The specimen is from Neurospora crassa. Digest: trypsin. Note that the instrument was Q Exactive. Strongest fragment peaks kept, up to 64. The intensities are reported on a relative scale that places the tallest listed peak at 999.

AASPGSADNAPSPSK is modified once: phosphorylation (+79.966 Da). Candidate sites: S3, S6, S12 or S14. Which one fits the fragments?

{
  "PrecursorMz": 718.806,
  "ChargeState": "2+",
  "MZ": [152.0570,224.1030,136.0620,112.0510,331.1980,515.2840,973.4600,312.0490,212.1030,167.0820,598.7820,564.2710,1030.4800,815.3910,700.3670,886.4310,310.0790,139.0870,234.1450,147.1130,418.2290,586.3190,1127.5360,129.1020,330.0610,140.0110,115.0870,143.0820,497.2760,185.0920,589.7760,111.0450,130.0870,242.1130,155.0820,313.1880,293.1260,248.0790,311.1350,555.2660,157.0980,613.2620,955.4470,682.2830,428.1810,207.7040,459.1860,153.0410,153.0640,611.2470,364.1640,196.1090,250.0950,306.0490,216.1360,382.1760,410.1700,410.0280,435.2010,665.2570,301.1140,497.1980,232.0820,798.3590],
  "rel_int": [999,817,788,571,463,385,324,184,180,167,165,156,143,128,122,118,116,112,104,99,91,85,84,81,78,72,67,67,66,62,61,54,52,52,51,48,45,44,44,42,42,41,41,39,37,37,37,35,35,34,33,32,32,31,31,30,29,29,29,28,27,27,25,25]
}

Modification site S3, peptide AAS[Phospho]PGSADNAPSPSK. y12++ at 564.2710, y10+ at 973.4600 and y11+ at 1030.4800 will fit S3 but will not fit S6. The evidence from y5+ at 515.2840, y12++ at 564.2710 and y10+ at 973.4600 fits S3 and not S12. Judged by y3+ at 331.1980, y5+ at 515.2840 and y10+ at 973.4600, the fit is to S3 and not to S14.

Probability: 99%
Ions assigned: 147.1130 -> y1+; 234.1450 -> y2+; 331.1980 -> y3+; 418.2290 -> y4+; 515.2840 -> y5+; 586.3190 -> y6+; 700.3670 -> y7+; 815.3910 -> y8+; 886.4310 -> y9+; 973.4600 -> y10+; 1030.4800 -> y11+; 1127.5360 -> y12+; 564.2710 -> y12++; 143.0820 -> b2+; 310.0790 -> b3+; 129.1020 -> y1-H2O+; 130.0870 -> y1-NH3+; 216.1360 -> y2-H2O+; 313.1880 -> y3-H2O+; 497.2760 -> y5-H2O+; 798.3590 -> y8-NH3+; 435.2010 -> y9-NH3++; 955.4470 -> y10-H2O+; 555.2660 -> y12-H2O++; 598.7820 -> y13-H3PO4++; 212.1030 -> b3-H3PO4+; 115.0870 -> a2+; 224.1030 -> internal PGS-H2O; 242.1130 -> internal PGS; 301.1140 -> internal ADN; 428.1810 -> internal PGSAD